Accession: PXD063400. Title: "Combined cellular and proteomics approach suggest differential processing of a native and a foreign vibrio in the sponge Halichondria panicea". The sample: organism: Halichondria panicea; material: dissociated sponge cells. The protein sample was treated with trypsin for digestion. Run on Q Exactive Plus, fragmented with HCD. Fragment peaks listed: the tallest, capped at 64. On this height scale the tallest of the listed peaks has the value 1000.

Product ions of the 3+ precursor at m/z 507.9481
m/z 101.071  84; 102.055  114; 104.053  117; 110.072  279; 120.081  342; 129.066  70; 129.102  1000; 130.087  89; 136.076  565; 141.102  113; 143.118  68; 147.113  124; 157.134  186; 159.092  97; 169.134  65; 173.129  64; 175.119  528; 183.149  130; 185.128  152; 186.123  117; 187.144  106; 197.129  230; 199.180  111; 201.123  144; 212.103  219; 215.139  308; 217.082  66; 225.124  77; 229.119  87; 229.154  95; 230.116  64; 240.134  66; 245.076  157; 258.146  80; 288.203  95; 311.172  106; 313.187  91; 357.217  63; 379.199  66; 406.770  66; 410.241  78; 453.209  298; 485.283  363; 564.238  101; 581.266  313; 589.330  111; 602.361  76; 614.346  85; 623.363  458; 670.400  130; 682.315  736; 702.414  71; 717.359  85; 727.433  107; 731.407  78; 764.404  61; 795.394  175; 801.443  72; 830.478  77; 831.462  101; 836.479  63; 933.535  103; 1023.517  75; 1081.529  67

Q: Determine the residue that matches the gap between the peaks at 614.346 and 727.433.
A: Subtraction gives 113.087, which matches the residue mass of leucine or isoleucine (L/I) (113.084).

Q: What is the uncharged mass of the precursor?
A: Using (m/z − 1.00728) × 3, the mass is 1520.822 Da.

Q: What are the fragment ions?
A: [(101.071, "imm Q"), (102.055, "imm E"), (136.076, "imm Y"), (175.119, "y1+"), (240.134, "b2-H2O+"), (258.146, "b2+"), (453.209, "y3+"), (564.238, "y4-NH3+"), (581.266, "y4+"), (614.346, "b5+"), (682.315, "y5+"), (727.433, "b6+"), (795.394, "y6+"), (1023.517, "y8+")]

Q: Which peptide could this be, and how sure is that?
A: KEIKDILTQYDR - 0.99

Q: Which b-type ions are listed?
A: b2, b5 and b6.

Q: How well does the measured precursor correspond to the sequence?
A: The mass error is +1.7 ppm, as the calculated m/z is 507.9472.

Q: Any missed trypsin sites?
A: The count is 2, after K1 and K4.